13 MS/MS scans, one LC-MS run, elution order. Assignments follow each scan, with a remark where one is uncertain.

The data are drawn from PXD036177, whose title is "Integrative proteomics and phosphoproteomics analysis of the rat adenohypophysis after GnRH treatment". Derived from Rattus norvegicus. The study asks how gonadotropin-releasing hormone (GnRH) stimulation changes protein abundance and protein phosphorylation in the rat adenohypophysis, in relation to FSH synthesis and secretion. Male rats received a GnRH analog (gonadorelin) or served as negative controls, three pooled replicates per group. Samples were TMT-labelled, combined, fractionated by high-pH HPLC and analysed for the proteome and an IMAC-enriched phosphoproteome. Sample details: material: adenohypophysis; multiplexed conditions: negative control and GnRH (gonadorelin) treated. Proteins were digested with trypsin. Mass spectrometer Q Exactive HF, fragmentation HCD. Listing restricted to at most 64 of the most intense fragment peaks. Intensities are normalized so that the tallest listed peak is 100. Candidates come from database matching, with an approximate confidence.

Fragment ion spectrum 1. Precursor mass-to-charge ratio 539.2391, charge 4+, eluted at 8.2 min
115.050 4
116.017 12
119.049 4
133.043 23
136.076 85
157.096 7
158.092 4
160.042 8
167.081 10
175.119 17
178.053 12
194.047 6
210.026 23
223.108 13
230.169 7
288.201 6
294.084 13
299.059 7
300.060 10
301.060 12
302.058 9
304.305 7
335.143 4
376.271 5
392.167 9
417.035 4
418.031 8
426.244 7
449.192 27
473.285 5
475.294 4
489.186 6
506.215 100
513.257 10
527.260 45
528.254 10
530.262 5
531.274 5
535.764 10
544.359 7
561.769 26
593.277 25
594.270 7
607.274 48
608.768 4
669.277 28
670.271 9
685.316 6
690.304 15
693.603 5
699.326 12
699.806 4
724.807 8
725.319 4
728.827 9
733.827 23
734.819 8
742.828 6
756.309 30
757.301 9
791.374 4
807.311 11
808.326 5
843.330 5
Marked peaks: 115.050 [int GG], 133.043 [immonium C(cam)], 136.076 [immonium Y], 158.092 [y1-NH3+], 175.119 [y1+], 230.169 [cleaved tag], 335.143 [y6++], 392.167 [y3+], 449.192 [y4+], 489.186 [y5-NH3+], 506.215 [y5+], 527.260 [b7++], 607.274 [b8++], 669.277 [y6+], 690.304 [b10-H2O++], 733.827 [b11-H2O++], 742.828 [b11++], 756.309 [y7+], 843.330 [y8+]
Possible sequences:
  (tmt)-HGRPC(cam)SEC(cam)PSSYGGGC(cam)R picked at isotope +1	99%

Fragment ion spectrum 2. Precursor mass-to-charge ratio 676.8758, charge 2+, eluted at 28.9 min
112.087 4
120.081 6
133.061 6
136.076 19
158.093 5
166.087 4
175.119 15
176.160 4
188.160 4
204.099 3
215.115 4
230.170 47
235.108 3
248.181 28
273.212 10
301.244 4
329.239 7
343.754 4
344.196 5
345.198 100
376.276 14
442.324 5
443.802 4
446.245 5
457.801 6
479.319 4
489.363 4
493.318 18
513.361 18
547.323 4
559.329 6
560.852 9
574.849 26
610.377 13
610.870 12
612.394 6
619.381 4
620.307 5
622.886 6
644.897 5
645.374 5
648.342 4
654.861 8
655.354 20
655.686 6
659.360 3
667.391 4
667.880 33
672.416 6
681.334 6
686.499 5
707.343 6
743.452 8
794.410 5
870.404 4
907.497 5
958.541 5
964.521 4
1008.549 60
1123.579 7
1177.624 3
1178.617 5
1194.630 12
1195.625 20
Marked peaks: 112.087 [immonium R-NH3], 136.076 [immonium Y], 158.093 [y1-NH3+], 175.119 [y1+], 215.115 [y2-NH3+], 230.170 [cleaved tag], 345.198 [b1+], 446.245 [b2+], 559.329 [b3+], 672.416 [b4+], 681.334 [y7+], 743.452 [b5+], 794.410 [y8+], 907.497 [y9+], 958.541 [b8+], 1008.549 [y10+], 1178.617 [b10+]
Possible sequences:
  (tmt)-N(deam)TIIATGGYGR	99%

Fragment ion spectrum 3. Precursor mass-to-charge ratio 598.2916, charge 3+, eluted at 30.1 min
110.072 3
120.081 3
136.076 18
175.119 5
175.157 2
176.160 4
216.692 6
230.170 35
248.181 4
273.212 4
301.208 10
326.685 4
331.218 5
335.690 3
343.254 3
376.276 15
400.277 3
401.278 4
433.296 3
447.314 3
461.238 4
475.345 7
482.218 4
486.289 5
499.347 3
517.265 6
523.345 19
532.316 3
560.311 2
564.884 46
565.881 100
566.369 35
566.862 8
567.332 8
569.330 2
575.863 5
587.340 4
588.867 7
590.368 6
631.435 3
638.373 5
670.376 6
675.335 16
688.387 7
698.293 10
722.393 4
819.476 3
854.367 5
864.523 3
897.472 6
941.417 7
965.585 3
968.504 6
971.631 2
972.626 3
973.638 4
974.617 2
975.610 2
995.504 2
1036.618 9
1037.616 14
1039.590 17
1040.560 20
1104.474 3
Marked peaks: 120.081 [immonium F], 136.076 [immonium Y], 175.119 [y1+], 230.170 [cleaved tag], 273.212 [a1+], 301.208 [b1+], 482.218 [y3+], 486.289 [b3+], 569.330 [b4-H2O+], 587.340 [b4+], 670.376 [b5-H2O+], 688.387 [b5+], 698.293 [y5+], 941.417 [y8+], 995.504 [b8+], 1104.474 [y9+]
Possible sequences:
  (tmt)-AGQTTYSGVTDC(cam)FR picked at isotope +1	99%

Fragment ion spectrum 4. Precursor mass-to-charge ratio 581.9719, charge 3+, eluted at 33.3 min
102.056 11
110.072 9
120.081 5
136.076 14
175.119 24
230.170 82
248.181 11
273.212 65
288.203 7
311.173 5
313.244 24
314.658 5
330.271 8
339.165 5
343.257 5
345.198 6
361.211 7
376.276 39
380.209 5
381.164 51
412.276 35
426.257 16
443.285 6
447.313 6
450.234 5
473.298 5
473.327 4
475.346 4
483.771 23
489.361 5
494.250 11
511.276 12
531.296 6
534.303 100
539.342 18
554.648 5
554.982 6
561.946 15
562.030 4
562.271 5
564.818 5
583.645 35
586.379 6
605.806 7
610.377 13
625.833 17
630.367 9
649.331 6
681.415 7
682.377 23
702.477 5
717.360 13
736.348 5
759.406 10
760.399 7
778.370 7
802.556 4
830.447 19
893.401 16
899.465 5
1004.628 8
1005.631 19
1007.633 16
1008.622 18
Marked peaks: 102.056 [immonium E], 136.076 [immonium Y], 175.119 [y1+], 230.170 [cleaved tag], 381.164 [b1+], 426.257 [b3++], 483.771 [b4++], 494.250 [b2+], 534.303 [y4+], 586.379 [int LK(tmt)D], 605.806 [b6++], 625.833 [y8++], 649.331 [y5+], 682.377 [y9++], 717.360 [int K(tmt)DED], 778.370 [y6+], 893.401 [y7+]
Possible sequences:
  (tmt)-C(triox)LK(tmt)DEDPYVR	90%

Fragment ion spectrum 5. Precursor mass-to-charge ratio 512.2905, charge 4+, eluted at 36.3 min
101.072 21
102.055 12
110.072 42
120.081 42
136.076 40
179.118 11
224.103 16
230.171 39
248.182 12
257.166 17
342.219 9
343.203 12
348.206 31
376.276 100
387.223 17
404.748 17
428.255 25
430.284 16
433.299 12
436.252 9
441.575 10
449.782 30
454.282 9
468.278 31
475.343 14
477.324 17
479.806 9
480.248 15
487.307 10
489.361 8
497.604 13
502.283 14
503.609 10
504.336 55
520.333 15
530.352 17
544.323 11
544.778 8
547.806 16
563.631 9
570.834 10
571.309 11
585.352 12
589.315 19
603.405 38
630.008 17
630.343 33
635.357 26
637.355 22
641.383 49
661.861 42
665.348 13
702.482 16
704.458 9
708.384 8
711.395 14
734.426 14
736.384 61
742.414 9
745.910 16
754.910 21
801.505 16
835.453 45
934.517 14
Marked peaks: 102.055 [immonium E], 120.081 [immonium F], 230.171 [cleaved tag], 376.276 [y1+], 387.223 [y4++], 475.343 [y2+], 479.806 [b4++], 480.248 [y6++], 544.323 [b5++], 544.778 [y7++], 637.355 [b7++]
Possible sequences:
  (tmt)-K(tmt)LEEEGEEFVK(tmt), carrying a sodium ion in place of a proton (+21.982 Da) at an undetermined site	90%

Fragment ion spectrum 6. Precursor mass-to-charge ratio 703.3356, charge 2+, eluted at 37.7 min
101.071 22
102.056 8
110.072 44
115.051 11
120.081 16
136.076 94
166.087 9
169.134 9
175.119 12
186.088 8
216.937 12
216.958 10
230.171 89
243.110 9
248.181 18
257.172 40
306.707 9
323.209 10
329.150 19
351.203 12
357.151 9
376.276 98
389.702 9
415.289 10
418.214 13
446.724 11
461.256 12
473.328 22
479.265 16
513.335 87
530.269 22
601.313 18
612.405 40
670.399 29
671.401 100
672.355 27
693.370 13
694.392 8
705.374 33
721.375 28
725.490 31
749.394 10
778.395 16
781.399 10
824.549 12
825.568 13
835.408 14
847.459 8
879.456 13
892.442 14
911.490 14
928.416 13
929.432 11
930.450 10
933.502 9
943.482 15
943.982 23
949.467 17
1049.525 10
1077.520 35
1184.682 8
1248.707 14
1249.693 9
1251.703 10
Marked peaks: 101.071 [immonium Q], 120.081 [immonium F], 136.076 [immonium Y], 166.087 [y1+], 230.171 [cleaved tag], 329.150 [y2+], 461.256 [b3+], 721.375 [b5+], 778.395 [b6+], 835.408 [b7+], 892.442 [b8+], 949.467 [b9+], 1049.525 [a10+], 1077.520 [b10+]
Possible sequences:
  (tmt)-SSGPYGGGGQYF	95%

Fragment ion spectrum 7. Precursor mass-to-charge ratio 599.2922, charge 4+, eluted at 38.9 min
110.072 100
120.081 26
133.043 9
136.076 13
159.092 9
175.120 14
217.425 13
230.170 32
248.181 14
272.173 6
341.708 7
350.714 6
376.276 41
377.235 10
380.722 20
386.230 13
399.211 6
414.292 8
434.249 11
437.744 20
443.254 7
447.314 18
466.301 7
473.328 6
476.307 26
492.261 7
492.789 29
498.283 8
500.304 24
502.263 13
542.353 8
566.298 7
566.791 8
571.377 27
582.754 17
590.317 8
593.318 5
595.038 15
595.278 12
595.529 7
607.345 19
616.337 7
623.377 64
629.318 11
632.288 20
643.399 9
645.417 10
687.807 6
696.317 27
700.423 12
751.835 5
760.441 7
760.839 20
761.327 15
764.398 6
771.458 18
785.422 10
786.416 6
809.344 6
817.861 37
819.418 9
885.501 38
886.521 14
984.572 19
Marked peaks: 110.072 [immonium H], 120.081 [immonium F], 133.043 [immonium C(cam)], 136.076 [immonium Y], 230.170 [cleaved tag], 376.276 [y1+], 377.235 [b1+], 380.722 [b4++], 437.744 [b5++], 447.314 [y2+], 476.307 [b2+], 502.263 [b6++], 566.298 [b7++], 582.754 [y7++], 590.317 [y3-NH3+], 595.038 [parent-NH3++++], 607.345 [y3+], 623.377 [b3+], 632.288 [y8++], 687.807 [y9-NH3++], 696.317 [y9++], 751.835 [y10-H2O++], 760.441 [b4+], 760.839 [y10++], 809.344 [y11-NH3++], 817.861 [y11++]
Possible sequences:
  (tmt)-FVFHNEQVYC(cam)PDC(cam)AK(tmt) plus a sodium ion in place of a proton (+21.982 Da), site not determined	90%

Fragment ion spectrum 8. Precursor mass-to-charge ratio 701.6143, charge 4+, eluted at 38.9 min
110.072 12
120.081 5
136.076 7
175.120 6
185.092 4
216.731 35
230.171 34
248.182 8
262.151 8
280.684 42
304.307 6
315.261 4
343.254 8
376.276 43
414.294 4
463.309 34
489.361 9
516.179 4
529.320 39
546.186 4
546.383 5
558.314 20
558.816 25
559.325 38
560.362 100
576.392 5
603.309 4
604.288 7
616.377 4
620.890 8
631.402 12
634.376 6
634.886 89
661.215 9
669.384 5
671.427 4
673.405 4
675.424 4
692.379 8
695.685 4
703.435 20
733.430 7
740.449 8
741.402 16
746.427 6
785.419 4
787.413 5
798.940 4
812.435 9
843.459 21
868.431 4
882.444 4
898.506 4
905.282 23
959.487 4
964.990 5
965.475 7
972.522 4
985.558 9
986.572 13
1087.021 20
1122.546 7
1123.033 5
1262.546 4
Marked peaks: 185.092 [int PS], 230.171 [cleaved tag], 280.684 [y3++], 315.261 [a1+], 343.254 [b1+], 376.276 [y1+], 414.294 [b2+], 463.309 [y2+], 529.320 [b3+], 546.186 [int PDDW(diox)], 560.362 [y3+], 631.402 [y4+], 634.886 [b8++], 661.215 [int PDDW(diox)D], 740.449 [int PDAVK(tmt)], 741.402 [b5+], 746.427 [y5+], 812.435 [b6+], 964.990 [b13++], 1087.021 [b15++], 1122.546 [b16++]
Possible sequences:
  (tmt)-IADPDAVK(tmt)PDDW(diox)DEDAPSK(tmt)	80%
  none of these	20%

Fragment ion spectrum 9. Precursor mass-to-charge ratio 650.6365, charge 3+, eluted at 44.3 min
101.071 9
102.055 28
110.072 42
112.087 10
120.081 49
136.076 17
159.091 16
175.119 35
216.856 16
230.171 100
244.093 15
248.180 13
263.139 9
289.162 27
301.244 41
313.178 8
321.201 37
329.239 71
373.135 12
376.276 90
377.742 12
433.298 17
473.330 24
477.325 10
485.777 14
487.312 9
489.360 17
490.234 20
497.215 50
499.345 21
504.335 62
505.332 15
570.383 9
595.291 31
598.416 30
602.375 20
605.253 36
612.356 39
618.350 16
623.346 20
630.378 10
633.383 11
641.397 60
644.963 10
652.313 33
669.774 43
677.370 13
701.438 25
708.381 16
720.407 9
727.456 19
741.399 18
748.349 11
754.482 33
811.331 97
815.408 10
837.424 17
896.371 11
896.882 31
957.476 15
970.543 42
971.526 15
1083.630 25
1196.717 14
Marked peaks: 102.055 [immonium E], 112.087 [immonium R-NH3], 120.081 [immonium F], 175.119 [y1+], 230.171 [cleaved tag], 289.162 [y3+], 301.244 [a1+], 329.239 [b1+], 497.215 [y8++], 605.253 [y10++], 612.356 [b4+], 644.963 [parent-NH3+++], 669.774 [y11++], 741.399 [b5+], 811.331 [y14++], 957.476 [b7+]
Possible sequences:
  (tmt)-VPADETDFVC(cam)FEGGR with a sodium ion in place of a proton (+21.982 Da); the site is not settled	40%
  none of these	60%

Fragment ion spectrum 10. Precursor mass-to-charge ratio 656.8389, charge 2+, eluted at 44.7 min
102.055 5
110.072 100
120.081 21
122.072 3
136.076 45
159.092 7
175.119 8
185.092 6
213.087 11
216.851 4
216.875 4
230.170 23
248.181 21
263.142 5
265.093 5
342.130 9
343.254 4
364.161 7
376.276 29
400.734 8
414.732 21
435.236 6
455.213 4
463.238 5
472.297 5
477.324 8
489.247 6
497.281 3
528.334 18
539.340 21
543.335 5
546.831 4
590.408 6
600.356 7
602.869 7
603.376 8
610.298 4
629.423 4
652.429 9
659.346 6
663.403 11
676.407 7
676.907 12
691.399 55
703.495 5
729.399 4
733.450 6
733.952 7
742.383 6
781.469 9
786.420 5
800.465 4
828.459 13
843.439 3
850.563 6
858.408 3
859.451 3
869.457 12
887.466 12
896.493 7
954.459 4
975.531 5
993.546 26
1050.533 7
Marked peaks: 102.055 [immonium E], 136.076 [immonium Y], 230.170 [cleaved tag], 263.142 [y2+], 472.297 [b2+], 600.356 [b3+], 729.399 [b4+], 786.420 [b5+], 869.457 [b6-H2O+], 887.466 [b6+], 954.459 [y8+], 1050.533 [b7+]
Possible sequences:
  (tmt)-ELQEGTYIM	85%
  none of these	15%

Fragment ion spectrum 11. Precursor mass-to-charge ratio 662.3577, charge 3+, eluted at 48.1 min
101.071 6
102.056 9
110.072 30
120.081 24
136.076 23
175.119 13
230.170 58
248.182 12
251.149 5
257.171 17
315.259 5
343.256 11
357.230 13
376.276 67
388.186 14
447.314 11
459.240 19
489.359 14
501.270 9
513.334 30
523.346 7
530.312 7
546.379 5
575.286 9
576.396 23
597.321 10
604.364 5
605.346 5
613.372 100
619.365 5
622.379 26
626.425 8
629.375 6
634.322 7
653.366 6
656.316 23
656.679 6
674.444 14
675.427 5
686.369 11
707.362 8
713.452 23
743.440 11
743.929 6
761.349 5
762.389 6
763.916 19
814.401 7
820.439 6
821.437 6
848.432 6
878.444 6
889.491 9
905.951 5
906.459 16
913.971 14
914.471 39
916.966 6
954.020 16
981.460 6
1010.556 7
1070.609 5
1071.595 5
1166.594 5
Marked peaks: 101.071 [immonium Q], 120.081 [immonium F], 230.170 [cleaved tag], 376.276 [y1+], 447.314 [y2+], 459.240 [b2+], 546.379 [y3+], 656.679 [parent-NH3+++], 674.444 [y4+], 686.369 [b4+], 707.362 [y10++], 763.916 [y11++], 821.437 [y12++], 914.471 [b6+], 1071.595 [y7+]
Possible sequences:
  (tmt)-NDLNPMFLDQVAK(tmt) with a sodium ion in place of a proton (+21.982 Da); the site is not settled	90%

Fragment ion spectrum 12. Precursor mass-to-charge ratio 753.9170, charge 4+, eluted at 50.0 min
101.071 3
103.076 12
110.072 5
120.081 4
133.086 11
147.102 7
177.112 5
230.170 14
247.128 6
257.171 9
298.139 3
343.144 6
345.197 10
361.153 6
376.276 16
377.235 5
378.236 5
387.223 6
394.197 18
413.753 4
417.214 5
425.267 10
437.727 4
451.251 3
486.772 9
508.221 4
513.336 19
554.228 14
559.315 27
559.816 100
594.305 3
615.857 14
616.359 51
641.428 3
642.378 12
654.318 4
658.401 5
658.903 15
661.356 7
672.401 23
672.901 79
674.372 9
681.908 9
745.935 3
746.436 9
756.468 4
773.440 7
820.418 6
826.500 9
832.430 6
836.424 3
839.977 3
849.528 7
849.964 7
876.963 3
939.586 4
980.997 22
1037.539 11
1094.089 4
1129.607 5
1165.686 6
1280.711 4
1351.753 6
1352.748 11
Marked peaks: 101.071 [immonium Q], 110.072 [immonium H], 120.081 [immonium F], 230.170 [cleaved tag], 257.171 [y2++], 376.276 [y1+], 377.235 [b1+], 378.236 [y4++], 413.753 [y5++], 513.336 [y2+], 642.378 [y3+], 674.372 [b4+], 773.440 [b5+], 826.500 [y5+], 849.964 [y13++], 939.586 [y6+]
Possible sequences:
  (tmt)-FPEAVQAAGLTPETPAEILALEHK(tmt) plus a sodium ion in place of a proton (+21.982 Da), site not determined	40%
  none of these	60%

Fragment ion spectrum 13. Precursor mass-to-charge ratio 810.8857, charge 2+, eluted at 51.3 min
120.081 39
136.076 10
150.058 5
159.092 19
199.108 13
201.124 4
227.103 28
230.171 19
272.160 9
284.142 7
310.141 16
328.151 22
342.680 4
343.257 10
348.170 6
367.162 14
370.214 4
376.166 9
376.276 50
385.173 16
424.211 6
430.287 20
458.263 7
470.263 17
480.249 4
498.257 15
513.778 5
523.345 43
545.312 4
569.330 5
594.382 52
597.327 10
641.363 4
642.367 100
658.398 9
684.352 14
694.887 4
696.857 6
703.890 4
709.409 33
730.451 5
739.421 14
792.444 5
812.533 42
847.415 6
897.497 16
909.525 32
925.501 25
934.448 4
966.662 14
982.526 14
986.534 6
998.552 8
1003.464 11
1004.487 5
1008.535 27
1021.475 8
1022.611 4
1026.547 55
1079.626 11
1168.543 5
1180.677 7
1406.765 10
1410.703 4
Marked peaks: 120.081 [immonium F], 136.076 [immonium Y], 150.058 [y1+], 230.171 [cleaved tag], 684.352 [b4+], 847.415 [b5+], 934.448 [b6+], 1003.464 [b7-H2O+], 1021.475 [b7+], 1168.543 [b8+]
Possible sequences:
  (tmt)-NNPEYSSFFGVM	90%